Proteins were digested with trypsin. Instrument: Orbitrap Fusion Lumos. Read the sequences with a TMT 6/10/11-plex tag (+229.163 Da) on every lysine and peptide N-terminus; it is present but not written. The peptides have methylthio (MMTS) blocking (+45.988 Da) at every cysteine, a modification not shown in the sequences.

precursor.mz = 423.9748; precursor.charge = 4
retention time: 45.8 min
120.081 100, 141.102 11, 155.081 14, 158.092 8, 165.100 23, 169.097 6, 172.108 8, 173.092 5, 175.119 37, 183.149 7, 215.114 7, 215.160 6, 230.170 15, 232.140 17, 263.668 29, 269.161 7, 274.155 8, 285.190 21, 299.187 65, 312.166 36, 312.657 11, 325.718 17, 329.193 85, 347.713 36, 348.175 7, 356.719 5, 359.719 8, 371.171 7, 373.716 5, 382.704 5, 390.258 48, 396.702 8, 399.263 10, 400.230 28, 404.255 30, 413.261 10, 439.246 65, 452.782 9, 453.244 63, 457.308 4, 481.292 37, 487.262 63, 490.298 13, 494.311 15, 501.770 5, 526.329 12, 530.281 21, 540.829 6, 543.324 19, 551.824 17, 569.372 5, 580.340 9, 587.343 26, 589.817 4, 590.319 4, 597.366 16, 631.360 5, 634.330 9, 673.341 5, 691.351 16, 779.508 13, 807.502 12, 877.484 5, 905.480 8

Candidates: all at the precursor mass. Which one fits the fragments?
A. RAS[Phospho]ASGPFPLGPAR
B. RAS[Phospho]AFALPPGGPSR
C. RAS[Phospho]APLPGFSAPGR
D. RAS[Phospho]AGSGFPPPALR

Choose C, RAS[Phospho]APLPGFSAPGR. The b and y ion matches total 6 for A, 4 for B, 16 for C and 4 for D.

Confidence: firm
Peak labels:
F immonium: 120.081
int(AP-CO): 141.102
int(PG): 155.081
y1-NH3+: 158.092
y3++: 165.100
int(AP): 169.097
y1+: 175.119
y2-NH3+: 215.114
cleaved tag: 230.170
y2+: 232.140
b3-H3PO4++: 263.668
b4-H3PO4++: 299.187
y3-NH3+: 312.166
b3++: 312.657
y3+: 329.193
b5-H3PO4++: 347.713
b4++: 348.175
b5++: 396.702
y4+: 400.230
b6-H3PO4++: 404.255
b7-H3PO4++: 452.782
b6++: 453.244
b2+: 457.308
b8-H3PO4++: 481.292
y5+: 487.262
b7++: 501.770
b3-H3PO4+: 526.329
b8++: 530.281
b4-H3PO4+: 597.366
y6+: 634.330
y7-H2O+: 673.341
y7+: 691.351
b6-H3PO4+: 807.502
a6+: 877.484
b6+: 905.480